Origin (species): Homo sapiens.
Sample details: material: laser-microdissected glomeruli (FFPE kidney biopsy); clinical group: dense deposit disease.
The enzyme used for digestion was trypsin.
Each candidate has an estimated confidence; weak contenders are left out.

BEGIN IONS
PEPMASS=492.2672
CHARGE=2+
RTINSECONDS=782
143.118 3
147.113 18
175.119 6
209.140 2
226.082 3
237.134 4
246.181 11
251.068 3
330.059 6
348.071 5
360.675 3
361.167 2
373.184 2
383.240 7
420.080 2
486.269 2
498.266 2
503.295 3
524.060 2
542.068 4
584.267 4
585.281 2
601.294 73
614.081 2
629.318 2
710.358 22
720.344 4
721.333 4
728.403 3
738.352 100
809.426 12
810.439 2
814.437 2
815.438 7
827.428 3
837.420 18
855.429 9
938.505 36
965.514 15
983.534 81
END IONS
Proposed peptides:
1. RSEIDHVK 99%
Mods: none
Monoisotopic mass: 982.5196 Da
Precursor mass error: +0.3 ppm
Matched intensity: 60%
Bond coverage: 6 of 7
Observed mass: 982.520 Da
Residues the ladder does not order: S2-E3
Fragment matches:
* 147.113 = y1
* 246.181 = y2
* 383.240 = y3
* 498.266 = y4
* 827.428 = y7
* 373.184 = b3
* 486.269 = b4
* 601.294 = b5
* 738.352 = b6
* 837.420 = b7
* 584.267 = b5-NH3
* 720.344 = b6-H2O
* 721.333 = b6-NH3
* 360.675 = b6-H2O^2+
* 361.167 = b6-NH3^2+
* 710.358 = a6
* 809.426 = a7
* 209.140 = int HV-CO
* 237.134 = int HV